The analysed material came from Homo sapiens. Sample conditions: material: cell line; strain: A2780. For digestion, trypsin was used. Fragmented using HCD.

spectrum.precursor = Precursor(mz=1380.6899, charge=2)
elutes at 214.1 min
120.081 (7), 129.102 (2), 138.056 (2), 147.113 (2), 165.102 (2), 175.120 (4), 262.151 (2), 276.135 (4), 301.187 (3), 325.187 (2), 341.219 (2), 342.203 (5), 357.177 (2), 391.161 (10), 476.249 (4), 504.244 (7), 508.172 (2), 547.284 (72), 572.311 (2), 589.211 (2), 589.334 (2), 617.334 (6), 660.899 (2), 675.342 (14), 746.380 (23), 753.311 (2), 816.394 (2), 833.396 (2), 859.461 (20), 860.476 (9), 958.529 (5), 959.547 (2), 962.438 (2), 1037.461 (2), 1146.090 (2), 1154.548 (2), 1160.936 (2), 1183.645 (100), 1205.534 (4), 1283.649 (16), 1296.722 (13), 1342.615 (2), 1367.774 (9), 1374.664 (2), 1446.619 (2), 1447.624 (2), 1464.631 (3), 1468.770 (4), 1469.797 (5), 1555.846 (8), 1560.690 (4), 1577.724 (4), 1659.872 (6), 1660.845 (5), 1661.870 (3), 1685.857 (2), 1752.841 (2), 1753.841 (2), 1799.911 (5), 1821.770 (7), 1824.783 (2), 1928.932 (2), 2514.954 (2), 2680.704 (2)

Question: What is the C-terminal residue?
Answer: Arginine, R.

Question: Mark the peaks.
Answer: 175.120 y1 +R | 262.151 y2 +S | 547.284 y5 +PST | 675.342 y6 +Q | 746.380 y7 +A | 859.461 y8 +L | 958.529 y9 +V | 1183.645 y11 +PQ | 1296.722 y12 +L | 1367.774 y13 +A | 1555.846 y15 +ST | 276.135 b2 +FQ | 391.161 b3 +D | 504.244 b4 +L | 617.334 b5 +L | 833.396 b7 +SE | 962.438 b8 +E | 1205.534 b10 +NE | 1464.631 b13 +STA | 1577.724 b14 +L | 1446.619 b13-H2O | 1447.624 b13-NH3 | 1560.690 b14-NH3 | 476.249 a4 | 589.334 a5 | 325.187 PQV internal | 341.219 QVL internal | 342.203 DLL internal | 357.177 QDL internal | 120.081 F immonium

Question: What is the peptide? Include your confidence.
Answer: FQDLLSEENESTALPQVLAQPSTSR
Estimated confidence: 99%

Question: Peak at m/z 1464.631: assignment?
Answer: That peak, m/z 1464.631, is b13: the first 13 residues (FQDLLSEENESTA), charge 1+.

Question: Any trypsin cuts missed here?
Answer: None.

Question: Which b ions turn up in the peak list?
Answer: b2, b3, b4, b5, b7, b8, b10, b13 and b14.

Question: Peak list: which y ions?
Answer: y1, y2, y5, y6, y7, y8, y9, y11, y12, y13 and y15.